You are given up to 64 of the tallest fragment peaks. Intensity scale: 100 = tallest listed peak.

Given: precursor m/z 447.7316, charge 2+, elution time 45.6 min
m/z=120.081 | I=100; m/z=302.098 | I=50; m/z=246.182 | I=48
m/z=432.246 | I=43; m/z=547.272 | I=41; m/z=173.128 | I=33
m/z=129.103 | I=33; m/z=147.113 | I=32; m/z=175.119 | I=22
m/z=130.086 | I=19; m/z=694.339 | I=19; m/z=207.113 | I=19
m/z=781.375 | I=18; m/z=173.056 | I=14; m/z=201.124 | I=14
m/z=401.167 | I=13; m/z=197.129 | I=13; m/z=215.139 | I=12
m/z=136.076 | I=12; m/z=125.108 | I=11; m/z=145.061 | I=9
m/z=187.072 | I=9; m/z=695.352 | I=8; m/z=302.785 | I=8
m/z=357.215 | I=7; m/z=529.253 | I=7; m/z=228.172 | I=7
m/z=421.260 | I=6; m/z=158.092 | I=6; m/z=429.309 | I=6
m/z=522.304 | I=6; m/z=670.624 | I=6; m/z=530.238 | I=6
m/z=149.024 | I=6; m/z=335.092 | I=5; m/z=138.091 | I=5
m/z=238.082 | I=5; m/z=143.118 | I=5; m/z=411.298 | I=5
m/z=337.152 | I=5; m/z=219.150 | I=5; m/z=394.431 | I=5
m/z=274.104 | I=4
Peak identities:
147.113: y1+
246.182: y2+
432.246: y4+
547.272: y5+
694.339: y6+
781.375: y7+
201.124: b2+
129.103: y1-H2O+
130.086: y1-NH3+
228.172: y2-H2O+
357.215: y3-H2O+
173.128: a2+
145.061: internal N[Deamidated]G-CO
173.056: internal N[Deamidated]G
187.072: internal GE
302.098: internal N[Deamidated]GE
401.167: internal N[Deamidated]GEV
120.081: imm. F
Proposed sequence: LSFN[Deamidated]GEVK
Confidence: 0.99
Formula: C40H63N9O14
Mass error: -0.9 ppm
Cleavages seen: 6 of 7
Species: Proteus mirabilis
Observed mass: 893.449 Da
Order taken from the database: G5-E6

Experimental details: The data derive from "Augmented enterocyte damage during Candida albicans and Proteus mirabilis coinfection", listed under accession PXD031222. Species listed for the study: Candida albicans and Proteus mirabilis HI4320. Sample details: strain: HI4320; medium: KBM cell culture medium; treatment: none (unconditioned medium); time: 5 h. Enzyme: trypsin. Measurements were performed with Q Exactive HF as the instrument.